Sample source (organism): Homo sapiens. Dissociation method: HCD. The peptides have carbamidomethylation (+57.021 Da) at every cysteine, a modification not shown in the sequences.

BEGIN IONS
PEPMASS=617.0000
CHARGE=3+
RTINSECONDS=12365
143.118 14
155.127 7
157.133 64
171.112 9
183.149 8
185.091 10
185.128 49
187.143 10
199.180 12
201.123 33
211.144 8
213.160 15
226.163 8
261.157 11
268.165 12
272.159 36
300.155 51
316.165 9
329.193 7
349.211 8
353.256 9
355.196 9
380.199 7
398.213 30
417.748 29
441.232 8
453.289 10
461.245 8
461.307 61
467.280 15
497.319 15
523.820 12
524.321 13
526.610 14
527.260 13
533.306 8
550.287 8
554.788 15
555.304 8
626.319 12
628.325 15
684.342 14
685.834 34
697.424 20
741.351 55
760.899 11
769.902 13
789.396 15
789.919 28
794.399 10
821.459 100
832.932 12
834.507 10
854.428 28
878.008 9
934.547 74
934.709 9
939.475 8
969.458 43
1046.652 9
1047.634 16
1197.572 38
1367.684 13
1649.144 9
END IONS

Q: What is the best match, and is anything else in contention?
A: ALSPLGIEVDIDVEHGGK
Confidence in the match: 90%
Close rivals: none found

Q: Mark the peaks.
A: a2 (157.133); b2 (185.128); y3 (261.157); internal-PLG (268.165); b3 (272.159); internal-GIE (300.155); internal-SPLG (355.196); y4 (398.213); y15^3+ (526.610); y5 (527.260); y6 (626.319); y13^2+ (684.342); y7 (741.351); y16^2+ (832.932); y8 (854.428); y9 (969.458); y11 (1197.572); y13 (1367.684)